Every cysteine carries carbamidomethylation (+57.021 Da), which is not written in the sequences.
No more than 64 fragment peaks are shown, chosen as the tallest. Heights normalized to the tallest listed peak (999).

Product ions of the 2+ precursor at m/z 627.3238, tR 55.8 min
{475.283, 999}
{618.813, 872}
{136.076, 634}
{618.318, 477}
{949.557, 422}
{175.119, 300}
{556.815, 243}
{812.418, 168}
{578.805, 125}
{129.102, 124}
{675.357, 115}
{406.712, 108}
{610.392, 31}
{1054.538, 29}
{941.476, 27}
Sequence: QALEHCQVLR [near certain]
Modified residues: only the fixed ones | Calculated monoisotopic mass: 1252.6346 Da | Intensity explained: 45% | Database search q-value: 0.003 | Species: Pseudomonas putida | Order not shown by the fragments: Q1-A2, C6-L9
Peak identities:
175.119,y1
675.357,y5
812.418,y6
406.712,y6++
941.476,y7
1054.538,y8
618.318,prec-H2O++
618.813,prec-NH3++

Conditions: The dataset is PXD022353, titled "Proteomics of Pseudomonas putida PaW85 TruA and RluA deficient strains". The sample originates from Pseudomonas putida KT2440. The sample: strain: PaW85 (KT2440 isogenic); material: whole cells; genotype: rluA deletion; medium: M9 glucose + casamino acids; time: mid-log phase. The digestion used trypsin. Measurements were performed with LTQ Orbitrap XL as the instrument.